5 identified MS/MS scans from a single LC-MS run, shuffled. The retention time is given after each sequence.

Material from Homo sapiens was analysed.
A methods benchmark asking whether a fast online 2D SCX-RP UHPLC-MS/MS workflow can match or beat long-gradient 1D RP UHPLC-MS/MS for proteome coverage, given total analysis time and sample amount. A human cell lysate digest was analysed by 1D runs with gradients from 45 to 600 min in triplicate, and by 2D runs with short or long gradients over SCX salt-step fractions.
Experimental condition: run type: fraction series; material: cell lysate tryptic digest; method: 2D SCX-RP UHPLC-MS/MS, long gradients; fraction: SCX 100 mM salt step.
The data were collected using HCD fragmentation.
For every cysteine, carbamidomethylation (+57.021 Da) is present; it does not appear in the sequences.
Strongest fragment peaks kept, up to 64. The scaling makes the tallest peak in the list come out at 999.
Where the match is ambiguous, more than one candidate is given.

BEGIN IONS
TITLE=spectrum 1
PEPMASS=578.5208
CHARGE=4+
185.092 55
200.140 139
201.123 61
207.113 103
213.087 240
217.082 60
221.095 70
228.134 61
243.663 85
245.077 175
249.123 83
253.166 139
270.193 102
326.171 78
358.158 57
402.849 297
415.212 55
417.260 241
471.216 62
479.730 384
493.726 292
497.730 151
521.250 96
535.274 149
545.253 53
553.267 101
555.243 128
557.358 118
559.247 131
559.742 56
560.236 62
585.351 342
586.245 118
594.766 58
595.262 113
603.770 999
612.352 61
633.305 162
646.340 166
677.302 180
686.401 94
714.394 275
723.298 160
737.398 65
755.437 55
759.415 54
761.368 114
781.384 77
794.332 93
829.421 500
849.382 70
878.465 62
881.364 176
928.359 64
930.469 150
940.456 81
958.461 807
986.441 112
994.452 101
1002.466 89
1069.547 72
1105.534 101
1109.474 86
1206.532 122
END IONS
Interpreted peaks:
m/z 221.10: y2
m/z 358.16: y3
m/z 586.25: y5
m/z 723.30: y6
m/z 794.33: y7
m/z 881.36: y8
m/z 994.45: y9
m/z 497.73: y9 2+
m/z 1109.47: y10
m/z 555.24: y10 2+
m/z 1206.53: y11
m/z 603.77: y11 2+
m/z 402.85: y11 3+
m/z 677.30: y12 2+
m/z 270.19: b2
m/z 417.26: b3
m/z 585.35: b5
m/z 714.39: b6
m/z 829.42: b7
m/z 415.21: b7 2+
m/z 958.46: b8
m/z 479.73: b8 2+
m/z 1105.53: b9
m/z 553.27: b9 2+
m/z 594.77: y11-H2O 2+
m/z 595.26: y11-NH3 2+
m/z 253.17: b2-NH3
m/z 940.46: b8-H2O
m/z 471.22: b8-NH3 2+
m/z 557.36: a5
m/z 686.40: a6
m/z 930.47: a8
m/z 185.09: int(PD-CO)
m/z 201.12: int(LS)
m/z 213.09: int(PD)
m/z 217.08: int(ED-CO)
m/z 245.08: int(ED)
m/z 326.17: int(PDL)
Top hit: LRFPAEDEFPDLSAHNNHMA, confident
Recorded at 97.9 min

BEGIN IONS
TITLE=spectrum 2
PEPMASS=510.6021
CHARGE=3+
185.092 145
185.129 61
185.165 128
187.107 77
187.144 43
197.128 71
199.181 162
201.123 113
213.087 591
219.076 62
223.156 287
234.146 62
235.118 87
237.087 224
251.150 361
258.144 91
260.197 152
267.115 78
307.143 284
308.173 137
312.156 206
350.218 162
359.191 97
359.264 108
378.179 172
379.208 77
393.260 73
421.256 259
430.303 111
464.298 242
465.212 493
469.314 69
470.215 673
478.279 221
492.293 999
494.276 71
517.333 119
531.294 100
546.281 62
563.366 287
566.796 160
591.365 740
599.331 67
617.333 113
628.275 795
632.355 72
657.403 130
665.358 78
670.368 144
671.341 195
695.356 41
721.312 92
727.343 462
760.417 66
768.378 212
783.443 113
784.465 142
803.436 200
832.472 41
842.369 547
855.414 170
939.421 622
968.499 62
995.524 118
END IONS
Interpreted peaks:
m/z 307.14: y2
m/z 378.18: y3
m/z 465.21: y4
m/z 628.28: y5
m/z 727.34: y6
m/z 842.37: y7
m/z 939.42: y8
m/z 470.22: y8 2+
m/z 251.15: b2
m/z 308.17: b3
m/z 421.26: b4
m/z 492.29: b5
m/z 591.37: b6
m/z 803.44: b8
m/z 223.16: a2
m/z 393.26: a4
m/z 464.30: a5
m/z 563.37: a6
m/z 185.09: int(PD-CO)
m/z 185.13: int(IA)
m/z 197.13: int(VP)
m/z 213.09: int(PD)
m/z 312.16: int(VPD)
Top hit: HIGIAVPDVYSACK, confident
Recorded at 83.6 min

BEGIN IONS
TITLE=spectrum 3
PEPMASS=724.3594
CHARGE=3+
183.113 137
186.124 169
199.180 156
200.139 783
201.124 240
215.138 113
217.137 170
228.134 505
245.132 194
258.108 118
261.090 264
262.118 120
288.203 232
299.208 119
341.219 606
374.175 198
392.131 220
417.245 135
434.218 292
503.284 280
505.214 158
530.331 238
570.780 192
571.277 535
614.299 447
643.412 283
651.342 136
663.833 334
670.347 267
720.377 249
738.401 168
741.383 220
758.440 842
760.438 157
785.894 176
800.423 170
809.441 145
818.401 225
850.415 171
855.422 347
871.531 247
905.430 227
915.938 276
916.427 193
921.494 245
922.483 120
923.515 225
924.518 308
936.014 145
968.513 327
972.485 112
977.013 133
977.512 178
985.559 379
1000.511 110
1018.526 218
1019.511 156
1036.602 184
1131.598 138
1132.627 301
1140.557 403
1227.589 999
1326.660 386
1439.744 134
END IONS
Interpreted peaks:
m/z 434.22: y4
m/z 571.28: y5
m/z 670.35: y6
m/z 741.38: y7
m/z 855.42: y8
m/z 968.51: y9
m/z 1140.56: y11
m/z 570.78: y11 2+
m/z 1227.59: y12
m/z 614.30: y12 2+
m/z 1326.66: y13
m/z 663.83: y13 2+
m/z 1439.74: y14
m/z 720.38: y14 2+
m/z 785.89: y15 2+
m/z 850.42: y16 2+
m/z 915.94: y17 2+
m/z 972.49: y18 2+
m/z 228.13: b2
m/z 341.22: b3
m/z 200.14: a2
m/z 217.14: int(LM-CO)
m/z 245.13: int(LM)
m/z 261.09: int(ME)
m/z 374.18: int(LME)
m/z 392.13: int(MEM)
m/z 505.21: int(LMEM)
Top hit: NLLMEMLVSGDLNAVHGAMR, fairly confident
Recorded at 149.1 min

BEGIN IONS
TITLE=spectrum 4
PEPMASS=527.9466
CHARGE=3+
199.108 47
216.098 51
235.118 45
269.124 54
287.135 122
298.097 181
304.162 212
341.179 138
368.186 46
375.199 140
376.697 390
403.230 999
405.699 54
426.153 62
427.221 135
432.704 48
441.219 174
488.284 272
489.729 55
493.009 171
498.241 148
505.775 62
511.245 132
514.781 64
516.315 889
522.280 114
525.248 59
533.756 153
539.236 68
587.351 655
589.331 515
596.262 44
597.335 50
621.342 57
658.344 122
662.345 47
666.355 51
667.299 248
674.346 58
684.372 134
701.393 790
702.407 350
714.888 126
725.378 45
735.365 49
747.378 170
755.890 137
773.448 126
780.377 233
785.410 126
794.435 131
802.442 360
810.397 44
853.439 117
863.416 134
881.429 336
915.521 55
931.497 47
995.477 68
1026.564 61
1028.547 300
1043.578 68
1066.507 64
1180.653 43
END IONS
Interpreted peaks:
m/z 304.16: y2
m/z 403.23: y3
m/z 516.32: y4
m/z 587.35: y5
m/z 701.39: y6
m/z 802.44: y7
m/z 915.52: y8
m/z 1043.58: y9
m/z 1180.65: y10
m/z 755.89: y13 2+
m/z 539.24: b5
m/z 667.30: b6
m/z 780.38: b7
m/z 881.43: b8
m/z 441.22: b8 2+
m/z 995.48: b9
m/z 498.24: b9 2+
m/z 1066.51: b10
m/z 533.76: b10 2+
m/z 287.14: y2-NH3
m/z 684.37: y6-NH3
m/z 785.41: y7-NH3
m/z 1026.56: y9-NH3
m/z 747.38: y13-NH3 2+
m/z 863.42: b8-H2O
m/z 432.70: b8-NH3 2+
m/z 489.73: b9-NH3 2+
m/z 525.25: b10-NH3 2+
m/z 511.25: a5
m/z 853.44: a8
m/z 216.10: int(TN)
m/z 298.10: int(CH)
m/z 426.15: int(CHQ)
Top hit: AGLCHQLTNALVER, confident
Recorded at 74.3 min

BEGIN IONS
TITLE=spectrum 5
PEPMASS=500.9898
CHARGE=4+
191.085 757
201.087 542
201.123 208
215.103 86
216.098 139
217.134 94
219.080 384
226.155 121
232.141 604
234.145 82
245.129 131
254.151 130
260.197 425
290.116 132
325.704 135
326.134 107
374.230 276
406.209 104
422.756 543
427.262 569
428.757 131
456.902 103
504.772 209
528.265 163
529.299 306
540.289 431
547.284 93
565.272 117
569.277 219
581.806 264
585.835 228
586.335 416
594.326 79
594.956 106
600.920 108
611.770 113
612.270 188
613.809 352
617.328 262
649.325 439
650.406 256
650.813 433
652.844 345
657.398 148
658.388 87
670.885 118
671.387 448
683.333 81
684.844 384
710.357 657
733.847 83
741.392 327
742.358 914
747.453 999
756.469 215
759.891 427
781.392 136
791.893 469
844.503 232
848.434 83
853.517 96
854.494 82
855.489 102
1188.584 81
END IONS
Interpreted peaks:
m/z 232.14: y2
m/z 547.28: y5
m/z 781.39: y7
m/z 504.77: y9 2+
m/z 540.29: y10 2+
m/z 613.81: y11 2+
m/z 649.33: y12 2+
m/z 684.84: y13 2+
m/z 456.90: y13 3+
m/z 742.36: y14 2+
m/z 791.89: y15 2+
m/z 528.27: y15 3+
m/z 594.96: y17 3+
m/z 219.08: b2
m/z 290.12: b3
m/z 581.81: y11-CH4SO 2+
m/z 617.33: y12-CH4SO 2+
m/z 652.84: y13-CH4SO 2+
m/z 710.36: y14-CH4SO 2+
m/z 733.85: y14-NH3 2+
m/z 759.89: y15-CH4SO 2+
m/z 191.09: a2
Top hit: SMAEVDAAM[Oxidation]AARPHSIDGR, confident
Recorded at 54.0 min